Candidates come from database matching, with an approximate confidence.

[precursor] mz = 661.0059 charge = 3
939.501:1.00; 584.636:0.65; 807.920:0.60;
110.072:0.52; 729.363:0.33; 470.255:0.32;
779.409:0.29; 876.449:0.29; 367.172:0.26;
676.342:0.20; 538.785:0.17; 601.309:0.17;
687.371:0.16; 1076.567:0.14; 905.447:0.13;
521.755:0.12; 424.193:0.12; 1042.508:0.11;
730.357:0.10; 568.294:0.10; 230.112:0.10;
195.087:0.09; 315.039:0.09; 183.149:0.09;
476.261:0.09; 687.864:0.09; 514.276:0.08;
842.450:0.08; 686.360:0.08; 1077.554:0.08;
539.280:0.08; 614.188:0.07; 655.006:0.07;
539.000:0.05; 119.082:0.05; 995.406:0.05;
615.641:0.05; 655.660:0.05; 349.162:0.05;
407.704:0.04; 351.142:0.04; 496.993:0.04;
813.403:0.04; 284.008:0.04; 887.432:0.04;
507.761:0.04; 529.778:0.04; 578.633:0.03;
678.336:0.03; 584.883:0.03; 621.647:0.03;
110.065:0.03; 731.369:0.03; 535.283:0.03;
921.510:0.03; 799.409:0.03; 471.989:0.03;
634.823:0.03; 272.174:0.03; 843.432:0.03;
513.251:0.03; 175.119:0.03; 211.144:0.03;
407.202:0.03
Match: TQHGPSPTVHPIQSPQNR (secure)
PTMs: none
Formula: C84H133N29O27
Share of listed intensity explained: 78%
Bond coverage: 11 of 17
Protein: Cytosolic arginine sensor for mTORC1 subunit 1 (CASTOR1, Q8WTX7)
Species: Homo sapiens
Observed mass: 1979.996 Da
Fragment annotation: y1 = 175.119; y4 = 514.276; y5 = 601.309; y6 = 729.363; y7 = 842.450; y8 = 939.501; y8^2+ = 470.255; y9 = 1076.567; y9^2+ = 538.785; y12^2+ = 687.371; y14^2+ = 779.409; y15^2+ = 807.920; y16^2+ = 876.449; y16^3+ = 584.636; b2 = 230.112; b3 = 367.172; b4 = 424.193; b9 = 905.447; b10 = 1042.508; b10^2+ = 521.755; y9-H2O^2+ = 529.778; y15-NH3^2+ = 799.409; b3-H2O = 349.162; b9-H2O = 887.432; b10-NH3^2+ = 513.251; prec-H2O^3+ = 655.006; int. PI-CO = 183.149; int. HG = 195.087; int. PI = 211.144; int. HPIQ = 476.261; H immonium = 110.072

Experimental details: The sample derives from Homo sapiens. Cleavage enzyme: trypsin. Fragment ions were generated by HCD.